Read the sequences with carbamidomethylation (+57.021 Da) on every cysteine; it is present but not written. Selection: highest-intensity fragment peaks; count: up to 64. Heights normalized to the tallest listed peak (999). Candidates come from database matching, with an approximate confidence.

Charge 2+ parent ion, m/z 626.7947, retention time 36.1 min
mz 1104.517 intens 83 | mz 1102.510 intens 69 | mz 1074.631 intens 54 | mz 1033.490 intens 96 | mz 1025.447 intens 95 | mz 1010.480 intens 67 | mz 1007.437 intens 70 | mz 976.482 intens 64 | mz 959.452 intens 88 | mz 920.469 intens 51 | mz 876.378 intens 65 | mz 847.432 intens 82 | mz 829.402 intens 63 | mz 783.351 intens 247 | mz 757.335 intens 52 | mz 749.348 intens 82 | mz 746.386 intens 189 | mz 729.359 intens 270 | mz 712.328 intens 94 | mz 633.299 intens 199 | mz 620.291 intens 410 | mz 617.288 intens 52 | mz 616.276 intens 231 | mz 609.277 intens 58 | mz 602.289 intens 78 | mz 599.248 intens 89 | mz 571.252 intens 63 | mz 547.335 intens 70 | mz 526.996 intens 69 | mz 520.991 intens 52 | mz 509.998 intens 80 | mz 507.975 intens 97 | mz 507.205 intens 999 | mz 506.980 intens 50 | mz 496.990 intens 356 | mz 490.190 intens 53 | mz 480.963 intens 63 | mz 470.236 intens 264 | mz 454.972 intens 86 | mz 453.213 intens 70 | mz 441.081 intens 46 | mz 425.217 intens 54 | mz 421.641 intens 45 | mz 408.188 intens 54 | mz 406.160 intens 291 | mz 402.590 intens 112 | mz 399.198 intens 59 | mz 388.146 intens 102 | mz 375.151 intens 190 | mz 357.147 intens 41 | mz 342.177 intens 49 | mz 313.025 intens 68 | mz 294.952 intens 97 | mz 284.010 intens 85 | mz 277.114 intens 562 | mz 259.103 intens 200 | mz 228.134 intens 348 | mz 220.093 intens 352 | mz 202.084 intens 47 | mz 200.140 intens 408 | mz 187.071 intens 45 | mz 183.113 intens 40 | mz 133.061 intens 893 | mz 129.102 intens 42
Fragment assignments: y1 (133.06) | int. EG (187.07) | a2 (200.14) | y2-H2O (202.08) | y2 (220.09) | b2 (228.13) | y3-H2O (259.10) | y3 (277.11) | b3 (342.18) | int. TEGS (375.15) | y4-H2O (388.15) | b4 (399.20) | y4 (406.16) | b5-NH3 (453.21) | b5 (470.24) | y5 (507.21) | b6-NH3 (616.28) | y6 (620.29) | b6 (633.30) | b7-NH3 (729.36) | b7 (746.39) | y7 (783.35) | b8 (847.43) | b9-NH3 (959.45) | b9 (976.48) | y10-H2O (1007.44) | y10 (1025.45) | b10 (1033.49) | b11-H2O (1102.51)
Peptide: NLNGAYLTEGSN
Probability: 99%
PTMs: none
Elemental formula: C52H81N15O21
Theoretical neutral mass: 1251.5731 Da
Precursor error: +1.4 ppm
Bonds covered: 10 of 11
Protein: Ubiquitin carboxyl-terminal hydrolase 16 (USP16, Q9Y5T5)
Protein positions: 556-567
Observed mass: 1251.575 Da

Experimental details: The sample derives from Homo sapiens. Acquired with HCD fragmentation.